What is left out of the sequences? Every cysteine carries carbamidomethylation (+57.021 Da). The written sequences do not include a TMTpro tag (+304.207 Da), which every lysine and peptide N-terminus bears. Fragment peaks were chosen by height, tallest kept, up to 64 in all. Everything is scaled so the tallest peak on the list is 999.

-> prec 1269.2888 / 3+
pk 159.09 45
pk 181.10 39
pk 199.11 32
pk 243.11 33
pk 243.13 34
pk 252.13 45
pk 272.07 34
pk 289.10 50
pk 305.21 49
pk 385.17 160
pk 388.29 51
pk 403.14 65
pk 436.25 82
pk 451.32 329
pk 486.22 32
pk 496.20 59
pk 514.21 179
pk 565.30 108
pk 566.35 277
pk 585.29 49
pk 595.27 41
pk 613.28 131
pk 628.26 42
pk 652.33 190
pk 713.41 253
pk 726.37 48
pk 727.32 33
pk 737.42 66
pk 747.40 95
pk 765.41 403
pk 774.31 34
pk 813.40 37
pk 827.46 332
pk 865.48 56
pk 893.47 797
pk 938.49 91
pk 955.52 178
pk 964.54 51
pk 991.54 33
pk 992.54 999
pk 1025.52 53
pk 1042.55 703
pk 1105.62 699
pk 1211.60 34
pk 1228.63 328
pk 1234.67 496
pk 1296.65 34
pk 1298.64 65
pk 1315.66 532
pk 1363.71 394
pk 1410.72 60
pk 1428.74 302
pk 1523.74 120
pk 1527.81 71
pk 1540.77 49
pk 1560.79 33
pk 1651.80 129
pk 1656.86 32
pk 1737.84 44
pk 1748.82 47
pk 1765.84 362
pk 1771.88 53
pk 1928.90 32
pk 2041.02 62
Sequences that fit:
1) MESIQVLEECQNPTADEVLSWSQNFDK | high
PTMs: only the fixed ones | Calculated monoisotopic mass: 3804.8472 Da | Precursor error: -0.7 ppm | Share of listed intensity explained: 93% | Backbone bonds with an ion: 24 of 26 | Species: Rattus norvegicus | Observed mass: 3804.845 Da | Residues whose order the peaks leave open: P13-A15
Fragment assignments: 992.54 b6, 893.47 b5, 1042.55 y6, 1105.62 b7, 1315.66 y8, 1234.67 b8, 765.41 b4, 1363.71 b9, 1765.84 b12, 827.46 y4, 451.32 y1, 1228.63 y7, 1428.74 y9, 566.35 y2, 713.41 y3, 652.33 b3, 514.21 internal PTADE, 955.52 y5, 385.17 internal PTAD, 613.28 internal PTADEV, 1651.80 b11, 1523.74 b10, 565.30 b2, 747.40 b4-H2O, 938.49 y5-NH3, 436.25 b1, 1527.81 y10, 737.42 a4, 1298.64 y8-NH3, 403.14 internal CQN, 2041.02 y15, 1410.72 y9-H2O, 865.48 a5, 1771.88 y12, 1025.52 y6-NH3, 964.54 a6, 289.10 internal CQ, 305.21 tag ion, 1748.82 b12-NH3, 159.09 immonium W, 1737.84 a12, 181.10 internal PT-H2O, 1211.60 y7-NH3, 243.13 internal LE, 243.11 internal QN, 1656.86 y11, 199.11 internal PT

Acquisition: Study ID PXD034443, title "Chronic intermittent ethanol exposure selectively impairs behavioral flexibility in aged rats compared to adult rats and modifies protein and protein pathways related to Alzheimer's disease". Sample source (organism): Rattus norvegicus. Recorded for this sample: material: hippocampus; time: young adult (8 weeks old at start); tmt mix: ethanol gavage and water gavage rats; fraction: 20. Digestion: trypsin. The measurements were made on Q Exactive HF.